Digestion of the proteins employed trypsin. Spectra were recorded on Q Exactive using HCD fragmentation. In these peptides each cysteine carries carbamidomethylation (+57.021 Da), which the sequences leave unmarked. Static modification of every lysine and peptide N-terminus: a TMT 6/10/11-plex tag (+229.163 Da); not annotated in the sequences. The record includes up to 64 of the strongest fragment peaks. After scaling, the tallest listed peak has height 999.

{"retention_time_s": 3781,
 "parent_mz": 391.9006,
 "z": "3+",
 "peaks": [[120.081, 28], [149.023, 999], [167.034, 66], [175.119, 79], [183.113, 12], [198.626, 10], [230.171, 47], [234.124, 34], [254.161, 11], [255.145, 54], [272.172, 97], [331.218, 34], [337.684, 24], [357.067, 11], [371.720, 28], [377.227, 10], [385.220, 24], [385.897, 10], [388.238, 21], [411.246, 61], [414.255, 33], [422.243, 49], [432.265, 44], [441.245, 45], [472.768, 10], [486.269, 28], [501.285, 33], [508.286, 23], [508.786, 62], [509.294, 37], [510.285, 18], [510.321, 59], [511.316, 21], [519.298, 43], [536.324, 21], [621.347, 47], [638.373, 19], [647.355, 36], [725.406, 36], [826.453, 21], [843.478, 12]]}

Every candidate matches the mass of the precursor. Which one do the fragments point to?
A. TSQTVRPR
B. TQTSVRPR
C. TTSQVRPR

Option: C; peptide: TTSQVRPR.

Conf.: confident, 99%
Annotation: 272.17 y2+, 175.12 y1+, 411.25 y3-NH3+, 255.15 y2-NH3+, 422.24 y7++, 230.17 tag ion, 432.27 b2+, 519.30 b3+, 725.41 y6-NH3+, 647.36 b4+, 331.22 b1+, 414.26 b2-H2O+, 501.29 b3-H2O+, 371.72 y6++, 826.45 y7-NH3+, 638.37 y5-NH3+, 843.48 y7+, 254.16 y2-H2O+, 385.90 precursor-H2O+++